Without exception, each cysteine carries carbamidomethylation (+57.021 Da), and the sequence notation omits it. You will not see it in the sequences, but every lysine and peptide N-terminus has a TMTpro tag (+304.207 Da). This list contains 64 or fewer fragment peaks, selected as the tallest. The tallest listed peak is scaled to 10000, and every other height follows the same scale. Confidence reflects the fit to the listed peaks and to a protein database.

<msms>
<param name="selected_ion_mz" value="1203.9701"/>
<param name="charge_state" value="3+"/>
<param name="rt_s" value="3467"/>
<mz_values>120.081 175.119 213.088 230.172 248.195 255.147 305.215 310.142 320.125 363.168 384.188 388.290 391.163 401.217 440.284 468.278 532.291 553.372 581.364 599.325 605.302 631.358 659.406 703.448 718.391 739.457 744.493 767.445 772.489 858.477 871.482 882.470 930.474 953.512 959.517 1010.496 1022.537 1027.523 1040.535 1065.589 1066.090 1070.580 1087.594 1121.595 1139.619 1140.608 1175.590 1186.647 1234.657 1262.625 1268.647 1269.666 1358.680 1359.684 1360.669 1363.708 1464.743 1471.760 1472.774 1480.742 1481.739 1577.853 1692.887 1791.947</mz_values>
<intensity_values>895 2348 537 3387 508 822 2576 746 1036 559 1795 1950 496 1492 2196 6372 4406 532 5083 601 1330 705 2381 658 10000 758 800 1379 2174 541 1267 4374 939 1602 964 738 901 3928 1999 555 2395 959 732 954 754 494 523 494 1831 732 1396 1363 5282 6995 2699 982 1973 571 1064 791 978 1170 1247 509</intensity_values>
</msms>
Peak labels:
y6+	718.391
y12+ M+1	1359.684
b1+	468.278
y12+	1358.680
b2+	581.364
b4+	882.470
y9+	1027.523
tag ion	305.215
internal PEK	659.406
y1+	175.119
a1+	440.284
internal PEKI	772.489
b6+	1040.535
y3-NH3+	384.188
b5+	953.512
y3+	401.217
b8+	1268.647
b3+	767.445
y5+	605.302
internal PDPEK	871.482
b10+ M+1	1481.739
b7-H2O+	1121.595
y8+	930.474
b6-H2O+	1022.537
Imm-F	120.081
b10+	1480.742
a3+	739.457
b7+	1139.619
internal PDP	310.142
y9-NH3+	1010.496
y13+	1471.760
y16++	1065.589
internal PD	213.088
a2+	553.372
Proposed peptides:
1) YLWDASVEPDPEKIPSFPPDLGFPER 0.99
Calculated monoisotopic mass: 3608.8688 Da
Explained intensity: 68%
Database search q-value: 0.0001
Protein's organism: Mus musculus
Observed mass: 3608.888 Da

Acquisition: The origin of the sample is Mus musculus. The sample: material: medial prefrontal cortex. Proteolysis was carried out with trypsin. Mass spectrometer used: Orbitrap Fusion Lumos.